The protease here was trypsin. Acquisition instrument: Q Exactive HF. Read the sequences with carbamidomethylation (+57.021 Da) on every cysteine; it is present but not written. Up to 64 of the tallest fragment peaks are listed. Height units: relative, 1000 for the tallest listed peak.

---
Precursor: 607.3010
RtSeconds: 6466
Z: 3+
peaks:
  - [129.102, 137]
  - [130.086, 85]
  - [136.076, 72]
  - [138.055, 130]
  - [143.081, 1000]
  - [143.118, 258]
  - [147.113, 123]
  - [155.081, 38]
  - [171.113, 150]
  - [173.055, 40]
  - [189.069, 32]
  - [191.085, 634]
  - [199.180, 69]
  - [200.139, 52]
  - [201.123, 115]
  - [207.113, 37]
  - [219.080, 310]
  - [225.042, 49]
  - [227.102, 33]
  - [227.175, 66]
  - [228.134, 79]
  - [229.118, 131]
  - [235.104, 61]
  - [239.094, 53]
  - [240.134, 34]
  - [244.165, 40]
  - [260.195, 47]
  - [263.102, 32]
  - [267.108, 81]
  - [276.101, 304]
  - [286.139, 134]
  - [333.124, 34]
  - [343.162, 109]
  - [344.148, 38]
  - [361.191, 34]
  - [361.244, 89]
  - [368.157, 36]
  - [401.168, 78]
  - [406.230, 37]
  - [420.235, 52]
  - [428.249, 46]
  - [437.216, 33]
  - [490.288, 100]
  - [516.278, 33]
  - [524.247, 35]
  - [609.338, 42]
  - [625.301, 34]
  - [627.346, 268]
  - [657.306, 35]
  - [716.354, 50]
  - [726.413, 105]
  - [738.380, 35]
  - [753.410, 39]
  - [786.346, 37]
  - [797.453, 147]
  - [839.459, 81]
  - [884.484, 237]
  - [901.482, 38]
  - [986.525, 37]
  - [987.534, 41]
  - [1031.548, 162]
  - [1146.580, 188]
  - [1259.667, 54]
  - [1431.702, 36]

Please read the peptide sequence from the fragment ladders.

The precursor m/z of 607.3010 at charge 3+ translates to a neutral mass of 1818.881 Da.

Stepping through the y ions from the C-terminus, beginning from water plus a proton (19.018):
y1 147.113: +128.095 = K
y2 260.195: +113.082 = L/I
y3 361.244: +101.049 = T
y4 490.288: +129.044 = E
y5 627.346: +137.058 = H
y6 726.413: +99.067 = V
y7 797.453: +71.040 = A
y8 884.484: +87.031 = S
y9 1031.548: +147.064 = F
y10 1146.580: +115.032 = D
y11 1259.667: +113.087 = L/I
y13 1431.702: +172.035 = a gap that could be D + G
Subtract the last y ion from the whole peptide (MH+): 388.19 = a gap (residues unknown)

Stepping through the b ions from the N-terminus, beginning from a proton (1.007):
b2 219.080: +218.073 = a gap that could be A + M(+15.99), or M + S
b3 276.101: +57.021 = G

Between the cleavages of b 276.101 and y 1431.702, by the precursor mass: 113.09 = L/I

From these steps alone: <218.073>GL<172.035>LDFSAVHETLK. I and L are not distinguished.

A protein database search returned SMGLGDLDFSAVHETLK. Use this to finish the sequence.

SM accounts for the 218.073 gap (calc. 218.073).
GD accounts for the 172.035 gap (calc. 172.048).
The peptide's calculated mass is 1818.882 Da.

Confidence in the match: secure
Ions assigned: 129.102 y1-H2O, 130.086 y1-NH3, 143.118 GL-CO internal, 147.113 y1, 171.113 GL internal, 173.055 GD internal, 189.069 MG internal, 191.085 a2, 201.123 DL-CO internal, 219.080 b2, 228.134 GLG internal, 229.118 DL internal, 260.195 y2, 263.102 DF internal, 267.108 HE internal, 276.101 b3, 286.139 LGD internal, 343.162 GLGD internal, 344.148 DLD internal, 361.244 y3, 368.157 HET internal, 401.168 GDLD internal, 437.216 AVHE internal, 490.288 y4, 516.278 y9(2+), 609.338 y5-H2O, 627.346 y5, 716.354 y13(2+), 726.413 y6, 797.453 y7, 884.484 y8, 1031.548 y9, 1146.580 y10, 1259.667 y11, 1431.702 y13